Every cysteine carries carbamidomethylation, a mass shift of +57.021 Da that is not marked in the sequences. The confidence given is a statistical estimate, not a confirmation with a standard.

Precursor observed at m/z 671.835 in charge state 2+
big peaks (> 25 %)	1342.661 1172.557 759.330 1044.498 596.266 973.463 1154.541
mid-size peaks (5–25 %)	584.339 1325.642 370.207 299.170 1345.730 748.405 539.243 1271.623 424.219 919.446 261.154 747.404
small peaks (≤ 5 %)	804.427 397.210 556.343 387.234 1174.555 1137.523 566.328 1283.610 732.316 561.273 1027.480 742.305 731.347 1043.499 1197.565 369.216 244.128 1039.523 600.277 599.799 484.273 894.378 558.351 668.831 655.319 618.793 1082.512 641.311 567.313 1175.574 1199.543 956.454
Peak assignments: y(2) +NK 261.154, y(3) +Y 424.219, y(4) +D 539.243, y(5) +G 596.266, y(6) +Y 759.330, y(7) +K[hydroxyisobutyryl] 973.463, y(8) +A 1044.498, y(9) +Q 1172.557, y(10) +V 1271.623, b(3) +AVQ 299.170, b(4) +A 370.207, b(5) +K[hydroxyisobutyryl] 584.339, b(6) +Y 747.404, b(7) +G 804.427, b(8) +D 919.446, b(9) +Y 1082.512, y(2)-17 244.128, y(6)-17 742.305, y(8)-17 1027.480, y(9)-18 1154.541, b(5)-18 566.328, b(5)-17 567.313, a(5) 556.343, p 1342.661
Sequence: AVQAK[hydroxyisobutyryl]YGDYNK (0.90)
Chemical formula: C60H91N15O20
Share of listed intensity explained: 86%
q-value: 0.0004
From protein: Radixin (Rdx, P26043)
Protein positions: 129-139

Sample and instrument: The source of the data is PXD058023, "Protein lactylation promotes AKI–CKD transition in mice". The biological material was derived from Mus musculus. Kidney tissue ground in liquid nitrogen and lysed in 8 M urea with deacetylase inhibitors (NAM, TSA). Proteins reduced with DTT, alkylated with iodoacetamide and digested with trypsin. Lactyl-lysine peptides enriched, analysed by LC-MS/MS on a timsTOF Pro. Sample details: material: kidney. Proteolytic enzyme: trypsin. Measured on timsTOF Pro. Fragment peaks have been charge-reduced to 1+ wherever their charge could be determined.